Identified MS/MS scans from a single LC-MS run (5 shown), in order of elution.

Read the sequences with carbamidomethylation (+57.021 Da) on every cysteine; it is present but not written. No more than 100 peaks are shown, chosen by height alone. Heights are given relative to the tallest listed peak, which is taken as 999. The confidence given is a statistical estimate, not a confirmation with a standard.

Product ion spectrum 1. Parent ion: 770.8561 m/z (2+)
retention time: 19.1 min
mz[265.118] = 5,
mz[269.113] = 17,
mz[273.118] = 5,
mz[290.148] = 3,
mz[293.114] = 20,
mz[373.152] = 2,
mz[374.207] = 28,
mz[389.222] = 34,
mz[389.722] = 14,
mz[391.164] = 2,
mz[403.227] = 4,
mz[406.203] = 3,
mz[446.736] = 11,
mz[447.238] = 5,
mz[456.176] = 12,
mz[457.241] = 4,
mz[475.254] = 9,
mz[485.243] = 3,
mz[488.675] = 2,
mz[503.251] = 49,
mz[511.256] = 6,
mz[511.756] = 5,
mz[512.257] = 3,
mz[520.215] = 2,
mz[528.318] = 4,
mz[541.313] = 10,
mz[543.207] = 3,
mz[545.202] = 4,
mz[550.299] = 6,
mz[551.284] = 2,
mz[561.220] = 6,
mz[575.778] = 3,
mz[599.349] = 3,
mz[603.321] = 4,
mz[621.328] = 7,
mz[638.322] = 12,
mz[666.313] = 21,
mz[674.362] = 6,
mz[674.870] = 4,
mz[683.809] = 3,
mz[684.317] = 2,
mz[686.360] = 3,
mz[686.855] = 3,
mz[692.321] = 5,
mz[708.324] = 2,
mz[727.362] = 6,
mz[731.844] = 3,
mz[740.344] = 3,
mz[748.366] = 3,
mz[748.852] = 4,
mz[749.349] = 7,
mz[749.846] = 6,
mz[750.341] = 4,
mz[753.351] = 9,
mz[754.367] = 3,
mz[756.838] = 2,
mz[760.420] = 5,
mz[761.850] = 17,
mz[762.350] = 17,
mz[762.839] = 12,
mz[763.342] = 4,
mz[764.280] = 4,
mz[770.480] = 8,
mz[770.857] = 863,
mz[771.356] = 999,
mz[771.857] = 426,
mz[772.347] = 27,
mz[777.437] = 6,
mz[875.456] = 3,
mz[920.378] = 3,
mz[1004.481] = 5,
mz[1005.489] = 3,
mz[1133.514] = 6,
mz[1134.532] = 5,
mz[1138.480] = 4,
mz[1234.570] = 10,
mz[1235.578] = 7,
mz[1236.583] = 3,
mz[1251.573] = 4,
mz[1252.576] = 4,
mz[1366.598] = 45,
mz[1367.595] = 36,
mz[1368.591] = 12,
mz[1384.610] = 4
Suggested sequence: SAMTEEDRAFLDR, 99%
PTMs: none | Precursor error: -0.7 ppm | Cleavages seen: 9 of 12 | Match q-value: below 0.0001 | Protein's organism: Myxococcus xanthus | Residues whose order the peaks leave open: S1-T4
Fragment annotation: 273.118: y2-NH3+, 290.148: y2+, 373.152: b4-H2O+, 389.222: y6++, 389.722: y6++ isotope, 391.164: b4+, 403.227: y3+, 446.736: y7++, 447.238: y7++ isotope, 511.256: y8++, 511.756: y8++ isotope, 512.257: y8++ 2nd isotope, 520.215: b5+, 550.299: y4+, 575.778: y9++, 603.321: y5-H2O+, 621.328: y5+, 683.809: b12++, 684.317: b12++ isotope, 760.420: y6-NH3+, 761.850: p-H2O++, 762.350: p-H2O++ isotope, 764.280: b7+, 770.857: p++, 771.356: p++ isotope, 771.857: p++ 2nd isotope, 777.437: y6+, 920.378: b8+, 1004.481: y8-NH3+, 1005.489: y8-NH3+ isotope, 1133.514: y9-NH3+, 1138.480: b10+, 1234.570: y10-NH3+, 1235.578: y10-NH3+ isotope, 1236.583: y10-NH3+ 2nd isotope, 1251.573: b11+, 1252.576: b11+ isotope, 1366.598: b12+, 1367.595: b12+ isotope, 1368.591: b12+ 2nd isotope

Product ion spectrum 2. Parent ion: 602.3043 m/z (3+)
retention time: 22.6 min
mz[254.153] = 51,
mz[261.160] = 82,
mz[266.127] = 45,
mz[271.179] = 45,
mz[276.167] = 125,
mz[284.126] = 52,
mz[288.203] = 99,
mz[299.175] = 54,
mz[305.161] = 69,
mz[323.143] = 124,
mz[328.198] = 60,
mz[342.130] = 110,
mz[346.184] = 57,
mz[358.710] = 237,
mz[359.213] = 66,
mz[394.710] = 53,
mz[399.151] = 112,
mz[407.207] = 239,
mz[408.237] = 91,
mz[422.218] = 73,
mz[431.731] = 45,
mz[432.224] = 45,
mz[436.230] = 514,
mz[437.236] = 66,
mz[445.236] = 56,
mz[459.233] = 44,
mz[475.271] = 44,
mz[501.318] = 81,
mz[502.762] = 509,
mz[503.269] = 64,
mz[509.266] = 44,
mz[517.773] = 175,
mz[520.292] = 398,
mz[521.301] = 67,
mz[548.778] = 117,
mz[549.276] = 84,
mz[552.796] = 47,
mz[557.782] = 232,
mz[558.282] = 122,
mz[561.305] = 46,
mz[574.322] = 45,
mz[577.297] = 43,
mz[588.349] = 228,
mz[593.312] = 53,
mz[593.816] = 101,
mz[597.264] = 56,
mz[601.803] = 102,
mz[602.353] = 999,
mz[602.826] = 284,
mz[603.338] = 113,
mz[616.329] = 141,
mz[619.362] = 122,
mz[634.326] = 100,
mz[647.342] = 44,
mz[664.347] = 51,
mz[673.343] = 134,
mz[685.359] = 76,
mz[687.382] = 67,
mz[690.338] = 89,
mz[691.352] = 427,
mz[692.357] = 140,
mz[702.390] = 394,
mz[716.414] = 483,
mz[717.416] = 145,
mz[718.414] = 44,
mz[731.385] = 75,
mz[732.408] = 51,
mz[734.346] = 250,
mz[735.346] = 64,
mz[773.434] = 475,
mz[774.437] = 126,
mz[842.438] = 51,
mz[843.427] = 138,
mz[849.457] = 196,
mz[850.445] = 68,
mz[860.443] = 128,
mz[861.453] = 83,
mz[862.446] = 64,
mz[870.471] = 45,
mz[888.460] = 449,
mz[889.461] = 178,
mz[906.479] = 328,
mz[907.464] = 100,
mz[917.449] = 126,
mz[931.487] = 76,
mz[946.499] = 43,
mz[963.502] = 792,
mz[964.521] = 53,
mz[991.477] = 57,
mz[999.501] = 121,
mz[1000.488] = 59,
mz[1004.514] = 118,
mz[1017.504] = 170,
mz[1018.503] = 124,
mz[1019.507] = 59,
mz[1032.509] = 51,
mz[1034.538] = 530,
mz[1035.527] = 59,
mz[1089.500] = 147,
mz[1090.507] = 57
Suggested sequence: GAHGLPTGPEDGPVLMTR, 99%
PTMs: none | Precursor error: -1.5 ppm | Cleavages seen: 13 of 17 | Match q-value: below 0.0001 | Protein's organism: Myxococcus xanthus | Residues whose order the peaks leave open: G1-H3, P6-T7, T17-R18
Fragment annotation: 254.153: int. GPV, 266.127: b3+, 276.167: y2+, 284.126: int. GPE, 323.143: b4+, 342.130: int. PED, 346.184: b8++, 358.710: y6++, 359.213: y6++ isotope, 394.710: b9++, 399.151: int. GPED, 407.207: y3+, 408.237: a5+, 436.230: b5+, 437.236: b5+ isotope, 459.233: b10++, 520.292: y4+, 548.778: y10-H2O++, 549.276: y10-H2O++ isotope, 557.782: y10++, 558.282: y10++ isotope, 616.329: b7-H2O+, 619.362: y5+, 634.326: b7+, 673.343: b8-H2O+, 691.352: b8+, 692.357: b8+ isotope, 716.414: y6+, 717.416: y6+ isotope, 718.414: y6+ 2nd isotope, 773.434: y7+, 774.437: y7+ isotope, 888.460: y8+, 889.461: y8+ isotope, 917.449: b10+, 999.501: y9-H2O+, 1000.488: y9-NH3+, 1017.504: y9+, 1018.503: y9+ isotope, 1019.507: y9+ 2nd isotope, 1089.500: b12+, 1090.507: b12+ isotope
Likely co-fragmented peptide: GLAGGFNSNVIR, charge 2, m/z 602.83; its peaks: 288.203: y2+, 501.318: y4+, 588.349: y5+, 702.390: y6+, 849.457: y7+, 906.479: y8+, 963.502: y9+, 1034.538: y10+

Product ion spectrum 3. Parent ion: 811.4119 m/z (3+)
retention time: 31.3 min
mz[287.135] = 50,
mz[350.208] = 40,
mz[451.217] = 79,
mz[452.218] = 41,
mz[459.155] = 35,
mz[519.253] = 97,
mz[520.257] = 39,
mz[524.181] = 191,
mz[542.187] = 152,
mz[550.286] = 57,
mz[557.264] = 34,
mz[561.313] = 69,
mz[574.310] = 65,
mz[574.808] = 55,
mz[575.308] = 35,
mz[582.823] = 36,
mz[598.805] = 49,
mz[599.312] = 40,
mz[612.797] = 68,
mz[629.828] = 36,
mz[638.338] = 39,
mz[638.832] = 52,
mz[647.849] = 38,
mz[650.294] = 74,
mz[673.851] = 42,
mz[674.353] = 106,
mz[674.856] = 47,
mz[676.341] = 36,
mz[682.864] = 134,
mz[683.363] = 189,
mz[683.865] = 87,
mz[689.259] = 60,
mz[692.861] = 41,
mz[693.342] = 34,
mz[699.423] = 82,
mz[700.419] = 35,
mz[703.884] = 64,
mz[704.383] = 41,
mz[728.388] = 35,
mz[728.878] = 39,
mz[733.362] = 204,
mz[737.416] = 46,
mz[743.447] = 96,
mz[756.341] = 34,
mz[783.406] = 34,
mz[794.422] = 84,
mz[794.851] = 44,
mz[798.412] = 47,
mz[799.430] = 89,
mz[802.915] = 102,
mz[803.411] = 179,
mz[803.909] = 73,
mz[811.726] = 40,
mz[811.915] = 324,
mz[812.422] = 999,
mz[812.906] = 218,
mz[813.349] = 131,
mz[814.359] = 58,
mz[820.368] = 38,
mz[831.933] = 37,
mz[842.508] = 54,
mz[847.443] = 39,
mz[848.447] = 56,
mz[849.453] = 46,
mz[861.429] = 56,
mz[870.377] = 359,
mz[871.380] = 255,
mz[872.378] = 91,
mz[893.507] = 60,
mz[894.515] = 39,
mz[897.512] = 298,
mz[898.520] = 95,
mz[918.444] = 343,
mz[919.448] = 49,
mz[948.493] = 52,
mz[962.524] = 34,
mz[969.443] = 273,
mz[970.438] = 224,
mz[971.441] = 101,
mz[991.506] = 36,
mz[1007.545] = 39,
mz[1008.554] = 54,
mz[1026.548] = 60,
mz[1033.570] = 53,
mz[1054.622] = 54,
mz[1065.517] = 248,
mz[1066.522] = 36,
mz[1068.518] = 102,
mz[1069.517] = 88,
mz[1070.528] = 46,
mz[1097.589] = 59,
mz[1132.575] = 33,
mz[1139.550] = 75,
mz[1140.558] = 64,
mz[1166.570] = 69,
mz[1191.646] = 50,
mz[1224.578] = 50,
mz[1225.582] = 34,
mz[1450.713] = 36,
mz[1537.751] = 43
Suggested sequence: QPIEVGIGVNTGQAVVGYMGSAER, 90%
PTMs: none | Precursor error: -1.1 ppm | Cleavages seen: 10 of 23 | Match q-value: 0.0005 | Protein's organism: Myxococcus xanthus | Residues whose order the peaks leave open: Q1-I7, G8-V9, T11-Q13, G20-R24
Fragment annotation: 287.135: y2-NH3+, 451.217: b4-NH3+, 452.218: b4-NH3+ isotope, 519.253: y5+, 520.257: y5+ isotope, 550.286: b5-NH3+, 650.294: y6+, 737.416: b7+, 813.349: y7+, 814.359: y7+ isotope, 870.377: y8+, 871.380: y8+ isotope, 872.378: y8+ 2nd isotope, 893.507: b9+, 894.515: b9+ isotope, 969.443: y9+, 970.438: y9+ isotope, 971.441: y9+ 2nd isotope, 1007.545: b10+, 1068.518: y10+, 1069.517: y10+ isotope, 1070.528: y10+ 2nd isotope, 1139.550: y11+, 1140.558: y11+ isotope

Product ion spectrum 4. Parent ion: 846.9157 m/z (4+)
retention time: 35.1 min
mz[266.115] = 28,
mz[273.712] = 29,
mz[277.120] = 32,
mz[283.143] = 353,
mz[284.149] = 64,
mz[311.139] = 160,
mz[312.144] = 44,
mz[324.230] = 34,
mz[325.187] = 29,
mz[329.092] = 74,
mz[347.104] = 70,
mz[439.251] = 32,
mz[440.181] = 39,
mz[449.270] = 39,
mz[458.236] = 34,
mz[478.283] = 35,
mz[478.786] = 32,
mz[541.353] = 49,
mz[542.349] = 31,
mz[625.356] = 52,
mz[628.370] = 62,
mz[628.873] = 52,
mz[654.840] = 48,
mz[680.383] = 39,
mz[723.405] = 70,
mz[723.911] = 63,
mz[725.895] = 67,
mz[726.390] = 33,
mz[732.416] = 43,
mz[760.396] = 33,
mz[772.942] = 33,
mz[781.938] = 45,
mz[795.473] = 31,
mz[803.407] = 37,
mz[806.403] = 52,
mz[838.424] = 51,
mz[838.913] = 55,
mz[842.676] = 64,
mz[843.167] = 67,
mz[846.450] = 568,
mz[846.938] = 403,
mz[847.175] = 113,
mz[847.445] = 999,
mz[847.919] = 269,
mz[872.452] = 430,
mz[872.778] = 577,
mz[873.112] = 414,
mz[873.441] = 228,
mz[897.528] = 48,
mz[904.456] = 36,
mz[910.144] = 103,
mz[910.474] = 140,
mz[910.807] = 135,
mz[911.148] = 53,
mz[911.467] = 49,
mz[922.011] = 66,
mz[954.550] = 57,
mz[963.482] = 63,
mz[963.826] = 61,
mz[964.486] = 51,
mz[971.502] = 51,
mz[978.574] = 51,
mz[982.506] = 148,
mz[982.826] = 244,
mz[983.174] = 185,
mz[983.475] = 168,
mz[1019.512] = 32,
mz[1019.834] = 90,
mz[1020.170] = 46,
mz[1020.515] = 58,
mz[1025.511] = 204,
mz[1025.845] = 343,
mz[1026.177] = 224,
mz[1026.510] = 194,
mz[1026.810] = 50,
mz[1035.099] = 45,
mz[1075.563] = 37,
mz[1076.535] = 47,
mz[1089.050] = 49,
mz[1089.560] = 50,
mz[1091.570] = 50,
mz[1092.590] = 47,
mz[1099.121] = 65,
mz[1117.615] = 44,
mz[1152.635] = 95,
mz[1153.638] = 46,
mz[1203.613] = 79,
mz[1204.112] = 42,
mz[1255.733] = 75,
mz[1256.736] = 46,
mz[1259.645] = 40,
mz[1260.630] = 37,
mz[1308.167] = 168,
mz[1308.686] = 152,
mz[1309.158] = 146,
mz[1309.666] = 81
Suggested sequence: YFEGCLPIEVMAERGDDTLAYGPMKPVGLR, 90%
PTMs: only the fixed ones | Precursor error: -0.5 ppm | Cleavages seen: 11 of 29 | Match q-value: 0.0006 | Protein's organism: Myxococcus xanthus | Residues whose order the peaks leave open: Y1-F2, I8-V10, M11-A20, P23-K25, P26-R30
Fragment annotation: 277.120: int. FE, 283.143: a2+, 284.149: a2+ isotope, 311.139: b2+, 312.144: b2+ isotope, 324.230: int. LPI, 329.092: int. EGC-H2O, 347.104: int. EGC, 440.181: b3+, 449.270: y8++, 541.353: y5+, 842.676: p-NH3++++, 872.452: y24+++, 897.528: y8+, 910.144: y25+++, 910.474: y25+++ isotope, 910.807: y25+++ 2nd isotope, 911.148: y25+++ 3rd isotope, 954.550: y9+, 963.482: y26+++, 982.506: y27+++, 1025.511: y28+++, 1025.845: y28+++ isotope, 1026.177: y28+++ 2nd isotope, 1026.510: y28+++ 3rd isotope, 1089.050: y20++, 1089.560: y20++ isotope, 1117.615: y10+, 1259.645: y23++, 1308.167: y24++

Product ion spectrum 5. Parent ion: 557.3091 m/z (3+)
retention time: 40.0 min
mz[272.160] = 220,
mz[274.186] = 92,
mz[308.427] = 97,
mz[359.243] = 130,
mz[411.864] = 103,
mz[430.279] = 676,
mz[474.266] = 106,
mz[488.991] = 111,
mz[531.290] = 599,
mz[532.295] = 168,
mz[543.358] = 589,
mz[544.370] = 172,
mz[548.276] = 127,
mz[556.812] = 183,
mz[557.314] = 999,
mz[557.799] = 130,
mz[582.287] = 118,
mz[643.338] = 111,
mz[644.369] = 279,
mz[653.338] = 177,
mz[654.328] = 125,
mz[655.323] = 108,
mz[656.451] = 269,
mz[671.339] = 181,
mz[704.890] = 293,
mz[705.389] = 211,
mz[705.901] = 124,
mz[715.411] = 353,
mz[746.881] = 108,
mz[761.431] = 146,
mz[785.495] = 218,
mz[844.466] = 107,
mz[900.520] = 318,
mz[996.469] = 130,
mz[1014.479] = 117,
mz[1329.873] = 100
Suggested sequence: QAEGTLAVDELLALAR, 90%
PTMs: none | Precursor error: +0.5 ppm | Cleavages seen: 7 of 15 | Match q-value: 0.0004 | Protein's organism: Myxococcus xanthus | Residues whose order the peaks leave open: Q1-A7, L14-R16
Fragment annotation: 272.160: int. GTL, 359.243: y3+, 430.279: y4+, 543.358: y5+, 557.314: p+++, 582.287: b6-H2O+, 656.451: y6+, 671.339: b7+, 785.495: y7+, 900.520: y8+, 996.469: b10-H2O+, 1014.479: b10+

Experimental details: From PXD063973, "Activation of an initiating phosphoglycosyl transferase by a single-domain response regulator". The sample was sourced from Myxococcus xanthus DK 1622. The sample: strain: DK1622 background; material: cells. Digested with trypsin. Instrument = Orbitrap Exploris 480; fragmentation = HCD.